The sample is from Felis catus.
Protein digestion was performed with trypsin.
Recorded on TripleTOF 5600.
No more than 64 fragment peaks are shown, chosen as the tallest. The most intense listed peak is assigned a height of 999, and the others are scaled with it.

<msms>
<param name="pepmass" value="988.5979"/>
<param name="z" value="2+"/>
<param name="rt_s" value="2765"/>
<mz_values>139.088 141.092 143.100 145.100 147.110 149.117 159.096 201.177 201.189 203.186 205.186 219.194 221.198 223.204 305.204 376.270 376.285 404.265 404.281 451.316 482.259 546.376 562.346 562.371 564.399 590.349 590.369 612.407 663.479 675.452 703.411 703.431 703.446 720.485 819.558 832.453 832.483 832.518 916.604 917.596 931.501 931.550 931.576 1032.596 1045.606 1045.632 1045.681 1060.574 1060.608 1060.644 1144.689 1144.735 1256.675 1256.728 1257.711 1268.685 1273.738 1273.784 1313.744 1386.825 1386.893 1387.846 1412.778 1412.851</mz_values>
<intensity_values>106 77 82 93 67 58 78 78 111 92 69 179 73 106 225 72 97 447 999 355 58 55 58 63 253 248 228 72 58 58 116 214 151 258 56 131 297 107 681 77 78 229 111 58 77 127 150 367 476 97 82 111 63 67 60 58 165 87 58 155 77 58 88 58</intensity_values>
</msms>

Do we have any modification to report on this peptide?
Yes, it bears an iTRAQ 8-plex tag on the N-terminus and an iTRAQ 8-plex tag on K12.

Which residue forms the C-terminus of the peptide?
Lysine [K].

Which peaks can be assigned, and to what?
y1 451.316, y2 564.399, y3 663.479, y4 720.485, y5 819.558, y6 916.604, y8 1144.735, y9 1273.784, y10 1386.825, b1 404.281, b2 590.369, b3 703.446, b4 832.483, b5 931.550, b6 1060.608, b8 1256.728, b9 1313.744, a1 376.285, a2 562.371, a3 675.452

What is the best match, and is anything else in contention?
  [+304.2054]-VWLEVEPVGVLK[+304.2054] (confidence 0.99)

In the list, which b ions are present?
b1, b2, b3, b4, b5, b6, b8 and b9.